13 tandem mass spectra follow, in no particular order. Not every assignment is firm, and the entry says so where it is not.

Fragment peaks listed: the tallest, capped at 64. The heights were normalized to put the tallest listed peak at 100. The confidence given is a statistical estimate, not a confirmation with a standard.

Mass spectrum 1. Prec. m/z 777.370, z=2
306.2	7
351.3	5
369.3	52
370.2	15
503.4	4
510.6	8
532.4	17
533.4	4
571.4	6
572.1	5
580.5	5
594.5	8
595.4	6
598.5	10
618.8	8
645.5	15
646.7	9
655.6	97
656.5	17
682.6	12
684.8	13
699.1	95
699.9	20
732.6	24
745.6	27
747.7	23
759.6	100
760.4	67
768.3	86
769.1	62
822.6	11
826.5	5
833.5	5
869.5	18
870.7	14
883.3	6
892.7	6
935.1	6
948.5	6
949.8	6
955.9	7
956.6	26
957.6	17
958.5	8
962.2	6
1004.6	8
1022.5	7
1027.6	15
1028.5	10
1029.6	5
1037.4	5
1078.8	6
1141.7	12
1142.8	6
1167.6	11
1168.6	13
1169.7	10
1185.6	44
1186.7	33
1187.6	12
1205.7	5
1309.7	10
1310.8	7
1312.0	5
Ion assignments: 655.6 (y_12++); 699.1 (y_13++); 768.3 (precursor-H2O++); 369.3 (y_3); 1185.6 (b_11); 1186.7 (b_11 M+1); 956.6 (y_8); 732.6 (y_6); 869.5 (y_7); 532.4 (y_4); 957.6 (y_8 M+1); 1027.6 (y_9); 645.5 (y_5); 370.2 (y_3 M+1); 1168.6 (b_11-NH3); 1141.7 (y_10); 1167.6 (b_11-H2O); 1309.7 (y_12); 1028.5 (y_9 M+1); 1169.7 (b_11-NH3 M+1); 1022.5 (b_10); 1310.8 (y_12 M+1); 1142.8 (y_10 M+1); 571.4 (y_10++); 351.3 (y_3-H2O); 533.4 (y_4 M+1)
Hits:
- [+42.0106]-DSPANASHSLYPPR (favoured)

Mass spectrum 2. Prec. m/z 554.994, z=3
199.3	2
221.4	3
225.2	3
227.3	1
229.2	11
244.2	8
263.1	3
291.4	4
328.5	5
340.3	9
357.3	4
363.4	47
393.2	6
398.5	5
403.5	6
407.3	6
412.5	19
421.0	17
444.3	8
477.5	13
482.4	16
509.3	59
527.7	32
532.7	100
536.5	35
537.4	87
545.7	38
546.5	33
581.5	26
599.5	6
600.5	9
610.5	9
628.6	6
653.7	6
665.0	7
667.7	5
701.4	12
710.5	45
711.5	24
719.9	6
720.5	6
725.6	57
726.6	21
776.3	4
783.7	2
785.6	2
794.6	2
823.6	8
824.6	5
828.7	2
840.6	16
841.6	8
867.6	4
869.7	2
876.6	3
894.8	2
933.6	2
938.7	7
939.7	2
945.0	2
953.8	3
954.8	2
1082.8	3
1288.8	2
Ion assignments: 509.3 (b_9-H2O++); 725.6 (y_7); 363.4 (y_7++); 710.5 (b_6 or b_13++); 581.5 (b_5); 726.6 (y_7 M+1); 412.5 (b_7++); 421.0 (y_8++); 482.4 (b_4); 840.6 (y_8); 477.5 (y_9++); 701.4 (b_13-H2O++); 610.5 (b_11++ or y_6-H2O); 340.3 (y_3-NH3); 244.2 (y_2); 841.6 (y_8 M+1); 444.3 (y_4); 823.6 (b_7); 938.7 (b_8); 628.6 (y_6); 403.5 (b_7-H2O++); 824.6 (b_7 M+1); 357.3 (y_3); 953.8 (y_9); 1082.8 (y_10); 939.7 (b_8 M+1); 1288.8 (b_12-H2O); 954.8 (y_9 M+1); 227.3 (a_2)
Hits:
- [+42.0106]-LVNLVEIDPLASIPK (probable)
Matched intensity: 48%

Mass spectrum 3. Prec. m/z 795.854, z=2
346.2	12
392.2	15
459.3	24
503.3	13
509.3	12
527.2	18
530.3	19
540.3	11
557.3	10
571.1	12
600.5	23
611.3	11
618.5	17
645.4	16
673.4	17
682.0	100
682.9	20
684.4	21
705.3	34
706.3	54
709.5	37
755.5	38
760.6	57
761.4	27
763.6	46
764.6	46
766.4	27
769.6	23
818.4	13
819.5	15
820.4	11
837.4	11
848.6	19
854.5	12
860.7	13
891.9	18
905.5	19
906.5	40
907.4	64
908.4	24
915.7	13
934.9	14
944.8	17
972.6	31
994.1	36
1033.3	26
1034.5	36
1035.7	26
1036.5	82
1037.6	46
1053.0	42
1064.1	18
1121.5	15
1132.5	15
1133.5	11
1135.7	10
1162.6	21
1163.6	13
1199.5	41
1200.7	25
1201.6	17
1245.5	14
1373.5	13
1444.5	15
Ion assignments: 682.0 (y_11++); 1036.5 (y_9); 907.4 (y_8); 760.6 (y_7); 1037.6 (y_9 M+1); 1199.5 (y_10); 761.4 (y_7 M+1); 1200.7 (y_10 M+1); 459.3 (y_4); 908.4 (y_8 M+1); 600.5 (y_10++); 684.4 (b_5); 530.3 (y_5); 527.2 (a_4); 645.4 (y_6); 1444.5 (b_12); 392.2 (b_3); 1132.5 (b_9); 1245.5 (b_10); 1373.5 (b_11); 346.2 (y_3); 1133.5 (b_9 M+1)
Hits:
- IDYYEM[+15.9949]DDALQAK (secure)
Matched intensity: 42%

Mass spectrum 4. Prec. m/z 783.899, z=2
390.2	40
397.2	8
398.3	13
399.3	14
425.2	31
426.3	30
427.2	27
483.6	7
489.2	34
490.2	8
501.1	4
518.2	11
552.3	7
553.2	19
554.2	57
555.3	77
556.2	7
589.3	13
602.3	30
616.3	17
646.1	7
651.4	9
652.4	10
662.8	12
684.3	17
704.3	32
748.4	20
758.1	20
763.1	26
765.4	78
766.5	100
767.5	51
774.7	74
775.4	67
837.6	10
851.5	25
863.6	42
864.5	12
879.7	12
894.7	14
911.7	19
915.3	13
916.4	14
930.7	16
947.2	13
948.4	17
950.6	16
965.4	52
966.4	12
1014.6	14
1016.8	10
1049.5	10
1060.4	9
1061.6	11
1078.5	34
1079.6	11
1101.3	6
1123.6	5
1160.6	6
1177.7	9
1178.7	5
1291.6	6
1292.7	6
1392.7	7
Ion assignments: 774.7 (precursor-H2O++); 965.4 (y_8); 863.6 (b_7); 390.2 (y_3 or b_3); 1078.5 (y_9); 489.2 (b_4); 704.3 (y_6); 602.3 (b_5); 851.5 (y_7); 948.4 (y_8-NH3); 589.3 (y_5); 864.5 (b_7 M+1); 662.8 (y_11++); 966.4 (y_8 M+1); 518.2 (y_4); 1079.6 (y_9 M+1); 1049.5 (b_9); 1177.7 (y_10 or b_10); 490.2 (b_4 M+1); 1392.7 (b_12); 1291.6 (b_11); 501.1 (y_4-NH3)
Hits:
- [+27.9949]-TLFVINFDAQNTR (favoured)
- T[+27.9949]LFVINFDAQNTR (outside chance)

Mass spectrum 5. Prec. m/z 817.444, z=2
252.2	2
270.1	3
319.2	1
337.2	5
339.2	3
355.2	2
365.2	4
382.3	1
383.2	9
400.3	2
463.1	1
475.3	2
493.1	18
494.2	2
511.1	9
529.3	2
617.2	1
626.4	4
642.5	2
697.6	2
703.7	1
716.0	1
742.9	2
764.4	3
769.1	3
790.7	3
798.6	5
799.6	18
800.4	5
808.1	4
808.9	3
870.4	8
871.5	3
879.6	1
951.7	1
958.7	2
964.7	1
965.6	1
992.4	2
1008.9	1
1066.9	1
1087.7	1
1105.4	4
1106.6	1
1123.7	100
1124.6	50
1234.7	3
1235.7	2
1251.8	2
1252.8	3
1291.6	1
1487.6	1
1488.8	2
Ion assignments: 1123.7 (y_9); 1124.6 (y_9 M+1); 493.1 (b_4-H2O); 511.1 (b_4); 365.2 (b_3-NH3); 1105.4 (y_9-H2O); 1234.7 (y_10-H2O); 1252.8 (y_10); 992.4 (y_8-H2O); 494.2 (b_4-H2O M+1)
Hits:
- [+42.0106]-LPEEILKHNLEEK (outside chance)

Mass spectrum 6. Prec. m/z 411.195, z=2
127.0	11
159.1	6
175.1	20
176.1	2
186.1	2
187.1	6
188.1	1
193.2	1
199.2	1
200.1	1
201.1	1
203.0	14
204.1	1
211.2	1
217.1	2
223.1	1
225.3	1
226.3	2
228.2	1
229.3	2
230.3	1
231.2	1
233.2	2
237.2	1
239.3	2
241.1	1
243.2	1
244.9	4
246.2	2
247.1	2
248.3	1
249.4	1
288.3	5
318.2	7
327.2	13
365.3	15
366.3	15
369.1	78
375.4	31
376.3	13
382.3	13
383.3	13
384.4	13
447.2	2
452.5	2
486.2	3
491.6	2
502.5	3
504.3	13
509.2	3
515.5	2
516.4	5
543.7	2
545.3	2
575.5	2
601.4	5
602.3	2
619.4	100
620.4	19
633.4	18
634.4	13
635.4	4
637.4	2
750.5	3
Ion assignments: 619.4 (y_5); 375.4 (y_3); 175.1 (y_1 or a_2); 620.4 (y_5 M+1); 203.0 (b_2); 504.3 (y_4); 318.2 (b_3); 601.4 (y_5-H2O); 288.3 (y_2); 750.5 (y_6); 447.2 (b_4); 602.3 (y_5-H2O M+1)
Hits:
- AMDESIR (secure)
Matched intensity: 43%

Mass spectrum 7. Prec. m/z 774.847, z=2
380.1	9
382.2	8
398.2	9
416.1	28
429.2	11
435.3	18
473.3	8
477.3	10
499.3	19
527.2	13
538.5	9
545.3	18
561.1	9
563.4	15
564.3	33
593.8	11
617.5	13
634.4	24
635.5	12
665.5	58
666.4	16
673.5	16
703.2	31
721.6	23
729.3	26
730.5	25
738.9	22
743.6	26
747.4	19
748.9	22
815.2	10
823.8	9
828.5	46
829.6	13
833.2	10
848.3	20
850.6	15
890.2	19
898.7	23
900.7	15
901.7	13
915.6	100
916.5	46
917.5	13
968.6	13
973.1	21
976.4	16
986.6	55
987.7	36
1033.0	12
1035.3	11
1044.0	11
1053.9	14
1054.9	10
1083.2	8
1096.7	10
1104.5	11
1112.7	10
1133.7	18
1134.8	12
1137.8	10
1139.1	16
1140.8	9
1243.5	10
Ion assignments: 915.6 (y_7); 665.5 (y_5); 986.6 (y_8); 916.5 (y_7 M+1); 828.5 (y_6); 987.7 (y_8 M+1); 564.3 (y_4); 416.1 (b_3); 634.4 (b_5); 1133.7 (y_9); 435.3 (y_3); 545.3 (b_4-H2O); 666.4 (y_5 M+1); 563.4 (b_4); 829.6 (y_6 M+1); 968.6 (y_8-H2O); 635.5 (b_5 M+1); 1134.8 (y_9 M+1); 1243.5 (b_10-H2O); 398.2 (b_3-H2O)
Hits:
- [+42.0106]-EEDFASYTEFLR (favoured)

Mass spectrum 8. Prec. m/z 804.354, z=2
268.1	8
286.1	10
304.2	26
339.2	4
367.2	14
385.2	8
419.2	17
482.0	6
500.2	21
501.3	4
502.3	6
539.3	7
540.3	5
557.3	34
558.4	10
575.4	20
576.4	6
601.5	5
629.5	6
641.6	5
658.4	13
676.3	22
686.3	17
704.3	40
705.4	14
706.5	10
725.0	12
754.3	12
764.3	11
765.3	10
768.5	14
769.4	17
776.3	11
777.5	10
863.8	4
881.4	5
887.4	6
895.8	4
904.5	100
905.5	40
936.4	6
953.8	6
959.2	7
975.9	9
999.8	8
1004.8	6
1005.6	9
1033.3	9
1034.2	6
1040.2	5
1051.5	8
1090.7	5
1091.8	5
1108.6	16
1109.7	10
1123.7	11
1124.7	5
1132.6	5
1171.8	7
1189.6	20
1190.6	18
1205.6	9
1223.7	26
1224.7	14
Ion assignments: 904.5 (y_8); 704.3 (b_7); 905.5 (y_8 M+1); 557.3 (b_6); 304.2 (y_2); 1223.7 (y_11); 676.3 (a_7); 500.2 (b_5); 1189.6 (b_12); 575.4 (y_5); 1190.6 (b_12 M+1); 686.3 (b_7-H2O); 419.2 (y_3); 1108.6 (y_10); 1224.7 (y_11 M+1); 367.2 (b_4-H2O); 1109.7 (y_10 M+1); 286.1 (b_3); 558.4 (b_6 M+1); 1205.6 (y_11-H2O); 385.2 (b_4); 1051.5 (y_9); 268.1 (b_3-H2O); 539.3 (b_6-H2O); 887.4 (y_8-NH3); 576.4 (y_5 M+1)
Hits:
- [+26.0157]-DGSVDGFTPMGVDER (probable)
Matched intensity: 64%

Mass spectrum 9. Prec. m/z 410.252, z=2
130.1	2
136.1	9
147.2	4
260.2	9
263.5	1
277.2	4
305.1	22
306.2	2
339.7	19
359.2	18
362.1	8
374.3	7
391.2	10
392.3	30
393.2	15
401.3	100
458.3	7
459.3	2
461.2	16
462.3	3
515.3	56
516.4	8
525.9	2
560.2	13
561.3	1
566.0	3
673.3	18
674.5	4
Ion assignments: 401.3 (precursor-H2O++); 515.3 (y_5); 305.1 (b_2); 339.7 (y_6++); 673.3 (b_6); 359.2 (y_3); 461.2 (b_4); 560.2 (b_5); 136.1 (imm. Y); 260.2 (y_2); 362.1 (b_3); 516.4 (y_5 M+1); 458.3 (y_4); 147.2 (y_1); 674.5 (b_6 M+1); 277.2 (a_2); 462.3 (b_4 M+1); 459.3 (y_4 M+1); 561.3 (b_5 M+1)
Hits:
- [+27.9949]-LYGVVLK (probable)
Matched intensity: 82%

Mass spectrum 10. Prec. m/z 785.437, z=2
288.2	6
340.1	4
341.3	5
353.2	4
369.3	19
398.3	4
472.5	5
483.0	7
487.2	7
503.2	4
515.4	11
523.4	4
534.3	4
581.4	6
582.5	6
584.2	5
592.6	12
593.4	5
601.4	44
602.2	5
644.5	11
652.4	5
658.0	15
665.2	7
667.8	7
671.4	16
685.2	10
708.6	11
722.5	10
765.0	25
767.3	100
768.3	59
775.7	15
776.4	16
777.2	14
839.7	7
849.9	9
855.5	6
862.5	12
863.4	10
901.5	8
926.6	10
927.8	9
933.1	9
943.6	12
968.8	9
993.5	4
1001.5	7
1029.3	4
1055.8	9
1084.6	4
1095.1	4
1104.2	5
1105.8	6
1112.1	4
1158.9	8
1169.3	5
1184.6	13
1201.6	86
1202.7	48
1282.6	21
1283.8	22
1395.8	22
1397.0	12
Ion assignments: 1201.6 (y_10); 1202.7 (y_10 M+1); 601.4 (y_10++); 1395.8 (b_12); 369.3 (b_3); 776.4 (precursor-H2O++); 658.0 (y_11++); 1184.6 (y_10-NH3); 862.5 (y_7); 1397.0 (b_12 M+1); 592.6 (y_10-H2O++); 708.6 (b_6); 644.5 (y_5); 515.4 (y_4); 926.6 (b_8); 855.5 (b_7); 288.2 (y_2); 341.3 (a_3)
Hits:
- [+27.9949]-NIIPELFAENLIR (probable)
Matched intensity: 41%

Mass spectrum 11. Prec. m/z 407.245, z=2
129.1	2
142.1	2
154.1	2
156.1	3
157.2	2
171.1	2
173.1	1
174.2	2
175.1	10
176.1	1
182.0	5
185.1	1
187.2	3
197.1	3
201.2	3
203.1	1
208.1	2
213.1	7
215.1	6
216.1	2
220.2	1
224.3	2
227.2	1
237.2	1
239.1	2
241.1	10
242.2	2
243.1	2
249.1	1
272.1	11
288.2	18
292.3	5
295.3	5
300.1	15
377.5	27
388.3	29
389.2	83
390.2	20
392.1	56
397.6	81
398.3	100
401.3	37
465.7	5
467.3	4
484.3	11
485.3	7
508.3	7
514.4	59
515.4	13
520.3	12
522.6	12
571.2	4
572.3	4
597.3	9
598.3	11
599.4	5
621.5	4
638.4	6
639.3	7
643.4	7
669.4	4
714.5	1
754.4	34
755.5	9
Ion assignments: 398.3 (precursor-H2O++); 389.2 (y_3); 390.2 (y_3 M+1); 288.2 (y_2); 300.1 (y_5++); 484.3 (y_4-H2O); 175.1 (y_1); 508.3 (b_5-H2O); 639.3 (b_6); 215.1 (b_2); 187.2 (a_2); 197.1 (b_2-H2O)
Hits:
- VDPLTLR (favoured)

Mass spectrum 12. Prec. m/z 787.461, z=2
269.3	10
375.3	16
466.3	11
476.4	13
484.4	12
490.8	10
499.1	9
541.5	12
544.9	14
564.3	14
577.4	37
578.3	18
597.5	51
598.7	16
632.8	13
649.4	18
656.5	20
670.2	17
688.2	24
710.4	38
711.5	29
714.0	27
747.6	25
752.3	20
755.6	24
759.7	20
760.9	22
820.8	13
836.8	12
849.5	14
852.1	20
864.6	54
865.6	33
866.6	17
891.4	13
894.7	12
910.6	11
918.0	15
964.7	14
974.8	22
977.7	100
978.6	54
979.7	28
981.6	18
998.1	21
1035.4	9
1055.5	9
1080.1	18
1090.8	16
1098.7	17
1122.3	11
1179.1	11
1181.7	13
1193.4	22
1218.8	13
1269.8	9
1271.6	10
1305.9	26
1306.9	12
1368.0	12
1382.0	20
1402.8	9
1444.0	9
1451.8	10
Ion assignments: 977.7 (y_9); 978.6 (y_9 M+1); 864.6 (y_8); 597.5 (b_5); 710.4 (b_6); 577.4 (y_5); 865.6 (y_8 M+1); 1305.9 (y_12); 578.3 (y_5 M+1); 1098.7 (b_10); 375.3 (y_3); 1090.8 (y_10); 598.7 (b_5 M+1); 1181.7 (b_11-H2O); 1218.8 (y_11); 476.4 (y_4); 484.4 (b_4); 1306.9 (y_12 M+1); 466.3 (b_4-H2O); 269.3 (b_2); 1269.8 (b_12-NH3)
Hits:
- [+42.0106]-LISQIISSLTTSLR (probable)
Matched intensity: 45%

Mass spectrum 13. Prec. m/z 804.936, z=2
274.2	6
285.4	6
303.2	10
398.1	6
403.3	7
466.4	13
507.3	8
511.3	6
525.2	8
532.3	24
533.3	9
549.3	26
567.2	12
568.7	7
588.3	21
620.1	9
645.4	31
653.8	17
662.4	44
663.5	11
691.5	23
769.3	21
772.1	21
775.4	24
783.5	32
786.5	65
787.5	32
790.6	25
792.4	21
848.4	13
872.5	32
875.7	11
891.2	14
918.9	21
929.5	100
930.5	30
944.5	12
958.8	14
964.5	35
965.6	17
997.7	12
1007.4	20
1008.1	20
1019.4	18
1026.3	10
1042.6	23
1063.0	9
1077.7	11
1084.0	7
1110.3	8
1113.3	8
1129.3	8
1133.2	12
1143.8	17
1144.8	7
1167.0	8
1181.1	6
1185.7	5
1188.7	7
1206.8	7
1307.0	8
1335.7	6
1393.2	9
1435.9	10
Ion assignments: 929.5 (y_9); 662.4 (b_5-H2O); 964.5 (b_9); 872.5 (y_8); 645.4 (y_5); 930.5 (y_9 M+1); 549.3 (b_4-H2O); 532.3 (y_4); 1042.6 (y_10); 965.6 (b_9 M+1); 653.8 (y_12++); 466.4 (b_3); 567.2 (b_4); 1077.7 (b_10); 663.5 (b_5-H2O M+1); 303.2 (b_2); 533.3 (y_4 M+1); 403.3 (y_3); 1206.8 (b_11); 1188.7 (b_11-H2O); 274.2 (y_2); 1335.7 (b_12)
Hits:
- [+42.0106]-LFYTLGAGVIEEVR (probable)
Matched intensity: 43%

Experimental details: The sample was obtained from Arabidopsis thaliana. Digestion of the proteins employed trypsin. MS instrument: LTQ Orbitrap Velos. The fragment scans are low resolution (about ±0.5 m/z).